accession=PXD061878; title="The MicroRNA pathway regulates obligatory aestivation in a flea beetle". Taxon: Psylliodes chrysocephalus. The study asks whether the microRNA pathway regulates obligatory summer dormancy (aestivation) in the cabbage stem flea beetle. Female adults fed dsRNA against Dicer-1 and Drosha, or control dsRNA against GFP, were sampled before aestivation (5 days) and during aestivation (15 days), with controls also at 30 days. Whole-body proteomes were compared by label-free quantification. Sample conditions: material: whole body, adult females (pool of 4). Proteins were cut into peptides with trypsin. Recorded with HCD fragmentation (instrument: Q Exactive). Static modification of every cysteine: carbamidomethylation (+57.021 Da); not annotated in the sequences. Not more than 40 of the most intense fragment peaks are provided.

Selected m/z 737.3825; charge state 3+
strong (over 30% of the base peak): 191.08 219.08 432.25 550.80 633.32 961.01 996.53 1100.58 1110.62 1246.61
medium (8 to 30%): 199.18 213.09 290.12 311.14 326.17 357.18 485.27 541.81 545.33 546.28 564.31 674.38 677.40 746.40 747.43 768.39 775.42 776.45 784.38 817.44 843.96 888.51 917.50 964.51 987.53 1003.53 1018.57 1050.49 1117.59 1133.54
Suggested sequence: SMASFNERPIIFALSNPTSK
Estimated probability: 0.99
Elemental formula: C98H156N26O30S; Monoisotopic mass: 2209.1201 Da; Matched intensity: 53%; Taxon: Psylliodes chrysocephalus
Peak labels: y4 432.25, y5 546.28, y6 633.32, y7 746.40, y8 817.44, y9 964.51, y15²⁺ 843.96, y16²⁺ 917.50, y17²⁺ 961.01, y18²⁺ 996.53, b2 219.08, b3 290.12, b10 1133.54, b11 1246.61, y18-H2O²⁺ 987.53, a2 191.08